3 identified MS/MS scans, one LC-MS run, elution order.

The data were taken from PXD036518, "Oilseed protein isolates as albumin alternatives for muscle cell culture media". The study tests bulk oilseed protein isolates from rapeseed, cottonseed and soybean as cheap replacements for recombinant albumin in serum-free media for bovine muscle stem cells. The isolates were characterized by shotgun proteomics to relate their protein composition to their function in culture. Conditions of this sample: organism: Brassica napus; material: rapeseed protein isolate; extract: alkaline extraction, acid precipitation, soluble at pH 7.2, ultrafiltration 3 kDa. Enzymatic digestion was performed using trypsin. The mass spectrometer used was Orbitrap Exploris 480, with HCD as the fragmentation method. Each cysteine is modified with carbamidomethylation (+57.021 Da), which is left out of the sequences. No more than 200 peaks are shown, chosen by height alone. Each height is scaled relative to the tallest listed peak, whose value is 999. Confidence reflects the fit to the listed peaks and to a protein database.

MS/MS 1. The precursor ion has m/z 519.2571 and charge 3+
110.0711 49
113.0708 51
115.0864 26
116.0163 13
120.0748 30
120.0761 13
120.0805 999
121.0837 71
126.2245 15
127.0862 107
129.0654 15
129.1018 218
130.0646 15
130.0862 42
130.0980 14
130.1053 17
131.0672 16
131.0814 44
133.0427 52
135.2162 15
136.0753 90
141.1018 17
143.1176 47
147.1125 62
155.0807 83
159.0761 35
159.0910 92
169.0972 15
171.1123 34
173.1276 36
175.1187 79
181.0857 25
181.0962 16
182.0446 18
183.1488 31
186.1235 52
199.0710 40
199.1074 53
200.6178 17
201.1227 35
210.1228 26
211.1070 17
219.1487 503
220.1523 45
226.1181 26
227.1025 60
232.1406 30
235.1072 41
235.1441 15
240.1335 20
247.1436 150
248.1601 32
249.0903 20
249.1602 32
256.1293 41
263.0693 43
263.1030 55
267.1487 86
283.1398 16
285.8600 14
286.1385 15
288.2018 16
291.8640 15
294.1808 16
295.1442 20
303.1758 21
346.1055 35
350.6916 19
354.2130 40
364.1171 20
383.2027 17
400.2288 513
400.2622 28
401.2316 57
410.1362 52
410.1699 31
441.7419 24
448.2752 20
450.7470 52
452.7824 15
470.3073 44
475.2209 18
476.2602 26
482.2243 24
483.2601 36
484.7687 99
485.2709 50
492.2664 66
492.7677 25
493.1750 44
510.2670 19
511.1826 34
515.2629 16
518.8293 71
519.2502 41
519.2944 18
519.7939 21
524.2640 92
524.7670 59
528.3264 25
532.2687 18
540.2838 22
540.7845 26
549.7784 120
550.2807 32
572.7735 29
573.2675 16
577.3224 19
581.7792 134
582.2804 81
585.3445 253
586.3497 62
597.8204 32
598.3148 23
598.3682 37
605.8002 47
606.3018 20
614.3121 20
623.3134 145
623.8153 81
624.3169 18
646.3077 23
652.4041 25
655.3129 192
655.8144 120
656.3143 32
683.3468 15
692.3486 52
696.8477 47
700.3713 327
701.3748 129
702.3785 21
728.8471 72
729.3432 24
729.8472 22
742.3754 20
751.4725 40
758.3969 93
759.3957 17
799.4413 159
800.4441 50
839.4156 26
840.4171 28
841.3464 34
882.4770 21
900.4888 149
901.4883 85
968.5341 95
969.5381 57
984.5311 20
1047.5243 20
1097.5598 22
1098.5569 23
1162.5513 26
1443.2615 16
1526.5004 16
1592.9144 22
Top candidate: VFFDM(ox)TVDGKPAGR
Probability correct: 0.99
Order taken from the database: none
Assignments: 120.08 = imm. F; 121.08 = imm. F iso1; 129.07 = int(AG); 141.10 = int(PA-CO); 169.10 = int(PA); 173.13 = int(TV-CO); 175.12 = y1; 186.12 = int(GK); 200.62 = y4++; 201.12 = int(TV); 219.15 = a2; 220.15 = a2 iso1; 226.12 = int(PAG); 232.14 = y2; 235.11 = int(FD-CO); 247.14 = b2; 249.09 = int(M(ox)T); 263.07 = int(DM(ox)); 263.10 = int(FD); 267.15 = int(FF-CO); 295.14 = int(FF); 303.18 = y3; 346.11 = int(DM(ox)T-H2O); 350.69 = y7++; 354.21 = int(GKPA); 364.12 = int(DM(ox)T); 383.20 = y4-NH3; 400.23 = y4; 401.23 = y4 iso1; 410.14 = int(FDM(ox)); 410.17 = int(FFD); 441.74 = y9-H2O++; 450.75 = y9++; 492.27 = y10-CH4SO++; 492.77 = y10-CH4SO++ iso1; 511.18 = int(FDM(ox)T); 515.26 = y10-H2O++; 524.26 = y10++; 524.77 = y10++ iso1; 528.33 = y5; 549.78 = y11-CH4SO++; 550.28 = y11-CH4SO++ iso1; 572.77 = y11-H2O++; 573.27 = y11-NH3++; 581.78 = y11++; 582.28 = y11++ iso1; 585.34 = y6; 586.35 = y6 iso1; 623.31 = y12-CH4SO++; 623.82 = y12-CH4SO++ iso1; 624.32 = y12-CH4SO++ iso2; 646.31 = y12-H2O++; 655.31 = y12++; 655.81 = y12++ iso1; 656.31 = y12++ iso2; 683.35 = y7-NH3; 696.85 = y13-CH4SO++; 700.37 = y7; 701.37 = y7 iso1; 702.38 = y7 iso2; 728.85 = y13++; 729.34 = y13++ iso1; 729.85 = y13++ iso2; 799.44 = y8; 800.44 = y8 iso1; 882.48 = y9-H2O; 900.49 = y9; 901.49 = y9 iso1; 1047.52 = y10; 1098.56 = y11-CH4SO; 1162.55 = y11

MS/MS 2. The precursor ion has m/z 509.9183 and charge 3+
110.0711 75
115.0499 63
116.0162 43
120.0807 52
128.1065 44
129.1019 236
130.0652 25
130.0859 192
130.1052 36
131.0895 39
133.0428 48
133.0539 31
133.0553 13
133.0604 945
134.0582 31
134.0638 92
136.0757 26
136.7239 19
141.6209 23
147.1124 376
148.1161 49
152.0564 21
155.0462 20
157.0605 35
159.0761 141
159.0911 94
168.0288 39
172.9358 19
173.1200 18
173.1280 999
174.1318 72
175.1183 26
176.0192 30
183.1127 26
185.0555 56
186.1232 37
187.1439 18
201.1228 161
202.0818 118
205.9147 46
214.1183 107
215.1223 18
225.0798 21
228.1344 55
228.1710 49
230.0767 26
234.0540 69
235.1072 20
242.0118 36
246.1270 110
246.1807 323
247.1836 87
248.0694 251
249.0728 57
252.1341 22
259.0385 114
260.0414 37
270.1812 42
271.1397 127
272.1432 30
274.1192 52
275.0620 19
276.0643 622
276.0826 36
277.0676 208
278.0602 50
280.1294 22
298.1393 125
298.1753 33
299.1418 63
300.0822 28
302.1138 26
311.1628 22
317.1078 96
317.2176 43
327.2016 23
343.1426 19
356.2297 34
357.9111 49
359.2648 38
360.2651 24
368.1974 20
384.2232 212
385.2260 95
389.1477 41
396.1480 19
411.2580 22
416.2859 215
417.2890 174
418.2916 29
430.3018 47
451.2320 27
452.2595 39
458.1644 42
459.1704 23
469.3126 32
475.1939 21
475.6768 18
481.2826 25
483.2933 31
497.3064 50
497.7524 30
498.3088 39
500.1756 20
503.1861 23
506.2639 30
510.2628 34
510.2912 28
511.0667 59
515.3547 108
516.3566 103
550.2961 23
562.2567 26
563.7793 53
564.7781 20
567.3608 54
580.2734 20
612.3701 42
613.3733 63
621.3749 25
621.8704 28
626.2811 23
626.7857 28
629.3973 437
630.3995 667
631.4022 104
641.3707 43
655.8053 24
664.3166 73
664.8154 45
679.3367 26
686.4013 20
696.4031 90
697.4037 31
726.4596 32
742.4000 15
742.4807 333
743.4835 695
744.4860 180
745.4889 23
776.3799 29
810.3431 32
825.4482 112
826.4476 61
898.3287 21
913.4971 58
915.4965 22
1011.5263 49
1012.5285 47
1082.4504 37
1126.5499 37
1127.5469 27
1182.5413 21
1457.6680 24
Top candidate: SLSNDWEEHLAVK
Probability correct: 0.99
Order taken from the database: S1-L2, S3-N4
Assignments: 110.07 = imm. H; 129.10 = y1-H2O; 130.09 = y1-NH3; 130.11 = y1-H2O iso1; 131.09 = y1-NH3 iso1; 147.11 = y1; 148.12 = y1 iso1; 159.09 = imm. W; 173.13 = a2; 174.13 = a2 iso1; 183.11 = b2-H2O; 201.12 = b2; 228.17 = y2-H2O; 246.18 = y2; 247.18 = y2 iso1; 317.11 = int(SND); 317.22 = y3; 396.15 = int(EEH); 430.30 = y4; 451.23 = int(EHLA); 497.75 = y8-NH3++; 503.19 = int(SNDW); 506.26 = y8++; 563.78 = y9++; 567.36 = y5; 655.81 = y11-NH3++; 664.32 = y11++; 664.82 = y11++ iso1; 696.40 = y6; 697.40 = y6 iso1; 825.45 = y7; 826.45 = y7 iso1; 1011.53 = y8; 1012.53 = y8 iso1; 1126.55 = y9; 1127.55 = y9 iso1
Probable co-eluting peptide: DCINVGIVK/2 at m/z 509.27, with 276.06 = b2; 359.26 = y3; 389.15 = b3; 416.29 = y4; 515.35 = y5; 629.40 = y6; 742.48 = y7

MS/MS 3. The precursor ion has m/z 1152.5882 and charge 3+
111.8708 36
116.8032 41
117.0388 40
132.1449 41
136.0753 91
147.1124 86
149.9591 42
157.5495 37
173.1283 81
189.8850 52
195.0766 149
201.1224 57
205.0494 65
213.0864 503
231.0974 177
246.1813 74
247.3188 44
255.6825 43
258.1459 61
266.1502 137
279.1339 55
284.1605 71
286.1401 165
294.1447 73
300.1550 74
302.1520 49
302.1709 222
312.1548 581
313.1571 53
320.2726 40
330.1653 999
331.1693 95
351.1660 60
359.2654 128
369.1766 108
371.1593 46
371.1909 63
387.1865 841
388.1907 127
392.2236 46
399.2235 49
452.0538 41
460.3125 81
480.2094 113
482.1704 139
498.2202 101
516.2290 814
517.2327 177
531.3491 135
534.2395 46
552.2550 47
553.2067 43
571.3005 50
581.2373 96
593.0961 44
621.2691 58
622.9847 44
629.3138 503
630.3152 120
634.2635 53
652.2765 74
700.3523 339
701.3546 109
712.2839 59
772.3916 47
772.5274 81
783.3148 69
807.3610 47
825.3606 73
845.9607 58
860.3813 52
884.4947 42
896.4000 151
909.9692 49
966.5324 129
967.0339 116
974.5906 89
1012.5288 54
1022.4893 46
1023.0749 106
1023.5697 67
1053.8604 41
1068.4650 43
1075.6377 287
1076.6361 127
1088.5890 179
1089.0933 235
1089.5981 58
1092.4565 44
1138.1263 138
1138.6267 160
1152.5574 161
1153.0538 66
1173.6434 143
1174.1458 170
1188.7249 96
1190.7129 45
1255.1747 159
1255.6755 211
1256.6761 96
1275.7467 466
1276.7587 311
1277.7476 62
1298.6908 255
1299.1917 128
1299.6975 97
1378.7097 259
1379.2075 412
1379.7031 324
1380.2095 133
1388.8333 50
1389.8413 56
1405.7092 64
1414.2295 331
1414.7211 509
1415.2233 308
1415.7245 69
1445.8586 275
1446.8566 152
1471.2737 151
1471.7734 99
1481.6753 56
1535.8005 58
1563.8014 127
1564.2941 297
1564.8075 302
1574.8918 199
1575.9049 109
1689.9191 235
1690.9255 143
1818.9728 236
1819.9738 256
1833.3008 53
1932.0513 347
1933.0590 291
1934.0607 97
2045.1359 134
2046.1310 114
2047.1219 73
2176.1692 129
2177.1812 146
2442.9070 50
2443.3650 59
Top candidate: (ac)-STVGELACSYAVMILEDEGISITSDKIATLVK
Probability correct: 0.99
Order taken from the database: S1-T2, S24-D25, K26-I27
Assignments: 136.08 = imm. Y; 147.11 = y1; 173.13 = int(TV-CO); 201.12 = int(TV); 213.09 = b2-H2O; 231.10 = b2; 246.18 = y2; 258.15 = int(TVG); 286.14 = int(VGE); 300.16 = int(GEL); 302.15 = int(AVM); 302.17 = a3; 312.15 = b3-H2O; 313.16 = b3-H2O iso1; 330.17 = b3; 331.17 = b3 iso1; 359.27 = y3; 369.18 = b4-H2O; 371.19 = int(GELA); 387.19 = b4; 388.19 = b4 iso1; 399.22 = int(VGEL); 460.31 = y4; 482.17 = int(ACSY); 498.22 = b5-H2O; 516.23 = b5; 517.23 = b5 iso1; 531.35 = y5; 629.31 = b6; 630.32 = b6 iso1; 700.35 = b7; 701.35 = b7 iso1; 772.53 = y7; 860.38 = b8; 966.53 = y18++; 967.03 = y18++ iso1; 974.59 = y9; 1023.07 = y19++; 1023.57 = y19++ iso1; 1075.64 = y10; 1076.64 = y10 iso1; 1088.59 = y20++; 1089.09 = y20++ iso1; 1089.60 = y20++ iso2; 1092.46 = b10-H2O; 1138.13 = y21++; 1138.63 = y21++ iso1; 1173.64 = y22++; 1174.15 = y22++ iso1; 1188.72 = y11; 1255.17 = y23++; 1255.68 = y23++ iso1; 1275.75 = y12; 1276.76 = y12 iso1; 1298.69 = y24++; 1299.19 = y24++ iso1; 1299.70 = y24++ iso2; 1378.71 = y25++; 1379.21 = y25++ iso1; 1379.70 = y25++ iso2; 1380.21 = y25++ iso3; 1388.83 = y13; 1389.84 = y13 iso1; 1405.71 = y26-NH3++; 1414.23 = y26++; 1414.72 = y26++ iso1; 1415.22 = y26++ iso2; 1415.72 = y26++ iso3; 1445.86 = y14; 1446.86 = y14 iso1; 1563.80 = y29++; 1564.29 = y29++ iso1; 1564.81 = y29++ iso2; 1574.89 = y15; 1575.90 = y15 iso1; 1689.92 = y16; 1690.93 = y16 iso1; 1818.97 = y17; 1819.97 = y17 iso1; 1932.05 = y18; 1933.06 = y18 iso1; 1934.06 = y18 iso2; 2045.14 = y19; 2046.13 = y19 iso1; 2047.12 = y19 iso2; 2176.17 = y20; 2177.18 = y20 iso1